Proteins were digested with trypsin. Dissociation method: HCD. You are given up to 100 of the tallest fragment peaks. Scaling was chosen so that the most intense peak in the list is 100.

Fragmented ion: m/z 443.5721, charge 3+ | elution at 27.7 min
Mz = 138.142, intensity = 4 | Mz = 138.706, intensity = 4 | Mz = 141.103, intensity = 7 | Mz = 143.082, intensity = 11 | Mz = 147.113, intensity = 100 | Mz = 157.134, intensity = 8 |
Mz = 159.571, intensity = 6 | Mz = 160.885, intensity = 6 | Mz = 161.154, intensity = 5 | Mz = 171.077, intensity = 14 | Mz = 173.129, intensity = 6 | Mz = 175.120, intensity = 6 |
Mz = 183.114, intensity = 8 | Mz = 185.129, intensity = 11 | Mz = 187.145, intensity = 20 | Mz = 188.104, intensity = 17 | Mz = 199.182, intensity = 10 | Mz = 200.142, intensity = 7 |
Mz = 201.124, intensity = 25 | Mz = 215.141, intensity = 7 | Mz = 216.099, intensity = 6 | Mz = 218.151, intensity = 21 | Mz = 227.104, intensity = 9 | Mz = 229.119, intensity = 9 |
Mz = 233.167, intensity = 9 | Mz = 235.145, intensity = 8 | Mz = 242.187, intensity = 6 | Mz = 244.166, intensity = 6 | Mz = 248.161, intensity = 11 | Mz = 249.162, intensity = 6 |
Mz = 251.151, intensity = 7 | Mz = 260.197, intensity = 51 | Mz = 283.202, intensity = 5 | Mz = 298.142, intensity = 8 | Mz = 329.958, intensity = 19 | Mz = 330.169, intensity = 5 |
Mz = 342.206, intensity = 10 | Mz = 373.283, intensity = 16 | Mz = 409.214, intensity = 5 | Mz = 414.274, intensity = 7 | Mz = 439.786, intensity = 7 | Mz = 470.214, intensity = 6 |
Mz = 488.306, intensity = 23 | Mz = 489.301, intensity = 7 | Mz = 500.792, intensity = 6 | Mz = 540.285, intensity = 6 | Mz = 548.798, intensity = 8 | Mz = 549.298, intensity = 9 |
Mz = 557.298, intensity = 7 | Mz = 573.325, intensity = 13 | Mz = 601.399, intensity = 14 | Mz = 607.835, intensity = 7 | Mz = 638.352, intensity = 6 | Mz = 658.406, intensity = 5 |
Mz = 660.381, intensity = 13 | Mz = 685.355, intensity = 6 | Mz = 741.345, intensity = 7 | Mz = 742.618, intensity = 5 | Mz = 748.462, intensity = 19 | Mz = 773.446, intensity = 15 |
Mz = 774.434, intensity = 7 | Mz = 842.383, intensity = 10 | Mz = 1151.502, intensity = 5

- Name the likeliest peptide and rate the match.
  NTNNHFIDIIK, probability 0.99

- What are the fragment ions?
  147.113 [y1 +K], 260.197 [y2 +I], 373.283 [y3 +I], 187.145 [y3^2], 488.306 [y4 +D], 601.399 [y5 +I], 748.462 [y6 +F], 607.835 [y10^2], 216.099 [b2 +NT], 242.187 [y2-H2O], 548.798 [y9-NH3^2], 188.104 [a2], 342.206 [int. IDI], 549.298 [y9-NH3^2+i]